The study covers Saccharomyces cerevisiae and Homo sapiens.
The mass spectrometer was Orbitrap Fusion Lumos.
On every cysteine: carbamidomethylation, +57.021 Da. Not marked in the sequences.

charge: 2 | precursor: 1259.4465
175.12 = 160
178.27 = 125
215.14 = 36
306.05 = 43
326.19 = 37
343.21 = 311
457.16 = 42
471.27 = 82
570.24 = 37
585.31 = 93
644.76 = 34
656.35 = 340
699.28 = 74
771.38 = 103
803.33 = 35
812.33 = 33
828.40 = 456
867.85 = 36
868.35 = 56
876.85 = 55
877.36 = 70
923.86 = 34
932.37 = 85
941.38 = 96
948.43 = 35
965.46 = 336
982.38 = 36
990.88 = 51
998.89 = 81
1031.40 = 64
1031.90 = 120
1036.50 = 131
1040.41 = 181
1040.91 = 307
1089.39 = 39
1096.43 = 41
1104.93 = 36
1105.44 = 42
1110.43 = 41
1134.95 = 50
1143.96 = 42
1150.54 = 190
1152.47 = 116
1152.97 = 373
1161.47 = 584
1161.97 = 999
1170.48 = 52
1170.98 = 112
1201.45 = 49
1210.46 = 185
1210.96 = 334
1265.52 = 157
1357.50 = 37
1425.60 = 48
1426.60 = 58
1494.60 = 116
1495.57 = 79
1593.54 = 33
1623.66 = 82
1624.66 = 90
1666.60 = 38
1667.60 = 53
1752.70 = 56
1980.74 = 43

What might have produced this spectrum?
IET[Phospho]DEEES[Phospho]CDNAHGDANQPAR
P(correct): 0.99
Next best: none in contention

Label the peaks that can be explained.
175.12  y1
215.14  a2
326.19  y3-NH3
343.21  y3
471.27  y4
570.24  b5-H3PO4
585.31  y5
656.35  y6
699.28  b6-H3PO4
771.38  y7
812.33  y15-H3PO4²⁺
828.40  y8
876.85  y16-H3PO4²⁺
877.36  y16-H3PO4²⁺ isotope
941.38  y17-H3PO4²⁺
948.43  y9-NH3
965.46  y9
998.89  y18-H3PO4²⁺
1036.50  y10
1089.39  y19-H3PO4²⁺
1150.54  y11
1210.46  p-H3PO4²⁺
1210.96  p-H3PO4²⁺ isotope
1425.60  y13
1426.60  y13 isotope
1623.66  y15-H3PO4
1624.66  y15-H3PO4 isotope
1752.70  y16-H3PO4

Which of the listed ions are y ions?
y1, y3, y4, y5, y6, y7, y8, y9, y10, y11 and y13.

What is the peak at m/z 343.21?
m/z 343.21, ion y3, the last 3 residues (PAR), charge 1+.

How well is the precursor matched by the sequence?
Computed m/z 1259.4467, giving -0.2 ppm error.